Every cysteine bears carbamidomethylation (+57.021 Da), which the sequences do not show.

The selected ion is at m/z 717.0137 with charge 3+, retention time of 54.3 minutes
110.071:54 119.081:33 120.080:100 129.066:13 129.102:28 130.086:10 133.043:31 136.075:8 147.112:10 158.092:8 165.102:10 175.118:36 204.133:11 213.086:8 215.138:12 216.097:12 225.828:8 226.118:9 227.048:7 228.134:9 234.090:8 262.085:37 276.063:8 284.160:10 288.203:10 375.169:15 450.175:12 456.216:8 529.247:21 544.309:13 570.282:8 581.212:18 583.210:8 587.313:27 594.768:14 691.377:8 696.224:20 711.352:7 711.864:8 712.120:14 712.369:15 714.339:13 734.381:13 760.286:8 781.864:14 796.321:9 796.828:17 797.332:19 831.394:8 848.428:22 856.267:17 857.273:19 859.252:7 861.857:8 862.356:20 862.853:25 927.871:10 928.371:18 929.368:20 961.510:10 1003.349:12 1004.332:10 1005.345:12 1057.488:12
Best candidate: TPQQTSASQQMLNFPDK(+43.01)GK
Confidence: 0.40
Neutral mass: 2148.019 Da
Marked peaks:
110.071 54 unknown
119.081 33 unknown
120.080 100 F immonium
129.066 13 unknown
129.102 28 y1-H2O
130.086 10 y1-NH3
133.043 31 unknown
136.075 8 unknown
147.112 10 y1
158.092 8 unknown
165.102 10 unknown
175.118 36 unknown
204.133 11 y2
213.086 8 unknown
215.138 12 unknown
216.097 12 unknown
225.828 8 unknown
226.118 9 unknown
227.048 7 unknown
228.134 9 unknown
234.090 8 unknown
262.085 37 unknown
276.063 8 unknown
284.160 10 unknown
288.203 10 unknown
375.169 15 unknown
450.175 12 unknown
456.216 8 unknown
529.247 21 unknown
544.309 13 unknown
570.282 8 y5-NH3
581.212 18 unknown
583.210 8 unknown
587.313 27 y5
594.768 14 unknown
691.377 8 unknown
696.224 20 unknown
711.352 7 unknown
711.864 8 unknown
712.120 14 unknown
712.369 15 unknown
714.339 13 b7
734.381 13 y6
760.286 8 unknown
781.864 14 unknown
796.321 9 unknown
796.828 17 unknown
797.332 19 unknown
831.394 8 y7-NH3
848.428 22 y7
856.267 17 unknown
857.273 19 unknown
859.252 7 unknown
861.857 8 unknown
862.356 20 unknown
862.853 25 unknown
927.871 10 unknown
928.371 18 unknown
929.368 20 unknown
961.510 10 y8
1003.349 12 unknown
1004.332 10 unknown
1005.345 12 unknown
1057.488 12 b10

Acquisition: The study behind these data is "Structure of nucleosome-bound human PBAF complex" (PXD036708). Material from Homo sapiens was analysed. Sample details: strain: Expi293F; material: purified recombinant PBAF complex bound to acetylated nucleosome; treatment: DSS cross-linking with ADP-BeF3. The proteins underwent trypsin digestion. The fragmentation method was HCD, and the measurements were made on Q Exactive.